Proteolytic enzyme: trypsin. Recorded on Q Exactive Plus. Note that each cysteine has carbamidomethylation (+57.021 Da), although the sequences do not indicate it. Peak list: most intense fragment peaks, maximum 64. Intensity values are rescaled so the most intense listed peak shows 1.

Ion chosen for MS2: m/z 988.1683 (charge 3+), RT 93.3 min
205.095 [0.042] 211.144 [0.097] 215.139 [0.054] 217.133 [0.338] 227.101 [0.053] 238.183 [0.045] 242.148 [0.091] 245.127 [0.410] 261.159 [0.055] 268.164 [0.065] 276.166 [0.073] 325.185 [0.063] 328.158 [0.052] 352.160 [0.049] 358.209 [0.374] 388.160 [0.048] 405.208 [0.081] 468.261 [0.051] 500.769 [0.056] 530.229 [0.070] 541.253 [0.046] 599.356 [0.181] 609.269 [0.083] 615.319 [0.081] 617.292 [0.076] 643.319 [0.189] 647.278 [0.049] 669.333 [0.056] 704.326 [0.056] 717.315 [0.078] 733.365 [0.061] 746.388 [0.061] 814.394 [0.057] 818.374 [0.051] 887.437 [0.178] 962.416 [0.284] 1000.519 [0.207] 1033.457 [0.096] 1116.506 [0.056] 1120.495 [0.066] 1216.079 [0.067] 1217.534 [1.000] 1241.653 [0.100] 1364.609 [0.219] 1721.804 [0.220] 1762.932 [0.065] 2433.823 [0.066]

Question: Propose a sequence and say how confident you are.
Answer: LCGGLAAPFLLQPFLFPSAGSNSPDETR
ID confidence: 99%

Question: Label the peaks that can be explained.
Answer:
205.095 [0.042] [?] 211.144 [0.097] [?] 215.139 [0.054] [?] 217.133 [0.338] [int. PF-28] 227.101 [0.053] [?] 238.183 [0.045] [?] 242.148 [0.091] [int. LQ] 245.127 [0.410] [int. PF] 261.159 [0.055] [int. FL] 268.164 [0.065] [?] 276.166 [0.073] [y2] 325.185 [0.063] [?] 328.158 [0.052] [?] 352.160 [0.049] [?] 358.209 [0.374] [int. PFL] 388.160 [0.048] [b4] 405.208 [0.081] [y3] 468.261 [0.051] [?] 500.769 [0.056] [?] 530.229 [0.070] [?] 541.253 [0.046] [?] 599.356 [0.181] [int. PFLLQ] 609.269 [0.083] [y12(2+)] 615.319 [0.081] [?] 617.292 [0.076] [y5] 643.319 [0.189] [b7] 647.278 [0.049] [?] 669.333 [0.056] [?] 704.326 [0.056] [y6] 717.315 [0.078] [?] 733.365 [0.061] [?] 746.388 [0.061] [?] 814.394 [0.057] [?] 818.374 [0.051] [y7] 887.437 [0.178] [b9] 962.416 [0.284] [y9] 1000.519 [0.207] [b10] 1033.457 [0.096] [y10] 1116.506 [0.056] [?] 1120.495 [0.066] [y11] 1216.079 [0.067] [?] 1217.534 [1.000] [y12] 1241.653 [0.100] [b12] 1364.609 [0.219] [y13] 1721.804 [0.220] [y16] 1762.932 [0.065] [?] 2433.823 [0.066] [?]

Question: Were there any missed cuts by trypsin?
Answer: Zero missed sites.